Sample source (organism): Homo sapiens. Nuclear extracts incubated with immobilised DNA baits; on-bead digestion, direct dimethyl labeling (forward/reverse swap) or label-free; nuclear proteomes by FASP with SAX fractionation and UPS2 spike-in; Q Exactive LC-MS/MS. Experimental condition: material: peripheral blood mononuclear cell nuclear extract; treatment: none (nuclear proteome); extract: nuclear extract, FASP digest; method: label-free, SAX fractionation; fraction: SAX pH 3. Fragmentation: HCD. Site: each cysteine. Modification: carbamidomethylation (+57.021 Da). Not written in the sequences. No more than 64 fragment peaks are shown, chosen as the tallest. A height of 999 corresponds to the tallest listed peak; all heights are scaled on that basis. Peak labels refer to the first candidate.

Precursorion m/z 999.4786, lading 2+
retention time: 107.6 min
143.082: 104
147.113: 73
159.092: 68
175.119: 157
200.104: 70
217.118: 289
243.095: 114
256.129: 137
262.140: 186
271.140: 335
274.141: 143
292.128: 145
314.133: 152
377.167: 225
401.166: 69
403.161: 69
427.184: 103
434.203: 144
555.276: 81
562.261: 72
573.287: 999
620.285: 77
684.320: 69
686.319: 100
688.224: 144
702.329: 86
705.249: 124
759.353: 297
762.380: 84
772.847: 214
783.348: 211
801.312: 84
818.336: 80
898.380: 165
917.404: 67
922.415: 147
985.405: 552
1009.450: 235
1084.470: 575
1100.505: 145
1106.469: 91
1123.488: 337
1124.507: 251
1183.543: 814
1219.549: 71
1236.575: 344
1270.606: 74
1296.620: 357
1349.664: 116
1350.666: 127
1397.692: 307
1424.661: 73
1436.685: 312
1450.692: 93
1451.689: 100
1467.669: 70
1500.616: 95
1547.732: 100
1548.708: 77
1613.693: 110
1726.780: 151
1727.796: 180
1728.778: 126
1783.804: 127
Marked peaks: 147.113 (y1) | 262.140 (y2) | 377.167 (y3) | 573.287 (y5) | 702.329 (y6) | 759.353 (y7) | 922.415 (y8) | 1009.450 (y9) | 1123.488 (y10) | 1236.575 (y11) | 1349.664 (y12) | 1436.685 (y13) | 1727.796 (y15) | 143.082 (b2) | 271.140 (b3) | 434.203 (b4) | 562.261 (b5) | 762.380 (b7) | 1296.620 (b12) | 555.276 (y5-H2O) | 684.320 (y6-H2O) | 1106.469 (y10-NH3) | 1219.549 (y11-NH3) | 1547.732 (y14-NH3) | 200.104 (int AQ) | 292.128 (int QY) | 427.184 (int PVDD) | 1350.666 (y12 13C)
Shortlist: {"AAQYQSLLNSYGEPVDDK": 0.99}
Modifications: none
Elemental formula: C87H132N22O32
Precursor error: +2.4 ppm
Explained intensity: 47%
Source protein: Dynamin-1-like protein (DNM1L, O00429)
Position in protein: 312-329
Protein's organism: Homo sapiens